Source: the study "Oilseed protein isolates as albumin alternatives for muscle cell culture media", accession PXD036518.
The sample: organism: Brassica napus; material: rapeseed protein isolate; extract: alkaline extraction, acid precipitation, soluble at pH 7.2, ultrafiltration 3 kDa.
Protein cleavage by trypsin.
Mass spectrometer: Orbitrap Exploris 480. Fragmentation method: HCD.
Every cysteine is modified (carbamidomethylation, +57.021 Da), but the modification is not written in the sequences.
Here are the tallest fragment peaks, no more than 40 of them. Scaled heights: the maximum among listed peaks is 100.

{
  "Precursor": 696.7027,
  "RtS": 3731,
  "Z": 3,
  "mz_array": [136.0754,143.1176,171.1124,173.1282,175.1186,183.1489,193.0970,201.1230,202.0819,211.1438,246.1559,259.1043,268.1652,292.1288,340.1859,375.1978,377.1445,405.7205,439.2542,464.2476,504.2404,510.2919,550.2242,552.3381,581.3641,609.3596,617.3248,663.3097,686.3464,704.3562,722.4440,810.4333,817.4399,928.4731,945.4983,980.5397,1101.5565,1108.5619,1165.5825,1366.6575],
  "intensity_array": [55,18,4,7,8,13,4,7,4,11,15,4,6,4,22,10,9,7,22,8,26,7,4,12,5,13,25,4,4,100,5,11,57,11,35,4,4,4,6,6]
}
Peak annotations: 136.0754 -> immonium Y | 143.1176 -> a2 | 171.1124 -> b2 | 173.1282 -> internal IS-CO | 175.1186 -> y1 | 183.1489 -> internal LP-CO | 201.1230 -> internal IS | 202.0819 -> internal SN | 211.1438 -> internal LP | 246.1559 -> y2 | 259.1043 -> internal SNG | 268.1652 -> b3 | 292.1288 -> internal YQ | 340.1859 -> internal PLE | 375.1978 -> y3 | 439.2542 -> internal PLEV | 464.2476 -> y8-H2O++ | 504.2404 -> y4 | 510.2919 -> b5 | 552.3381 -> internal PLEVI | 581.3641 -> a6 | 609.3596 -> b6 | 617.3248 -> y5 | 686.3464 -> y6-H2O | 704.3562 -> y6 | 722.4440 -> b7 | 817.4399 -> y7 | 928.4731 -> y8-NH3 | 945.4983 -> y8 | 980.5397 -> b10 | 1108.5619 -> y9 | 1165.5825 -> y10 | 1366.6575 -> y12
Peptide matches:
1. GLPLEVISNGYQISLEEAR (0.99)
PTMs: none
Matched intensity: 93%
Backbone bonds with an ion: 15 of 18
Neutral mass: 2087.086 Da
Stretches of unproven order: G1-L2, L4-E5, S8-N9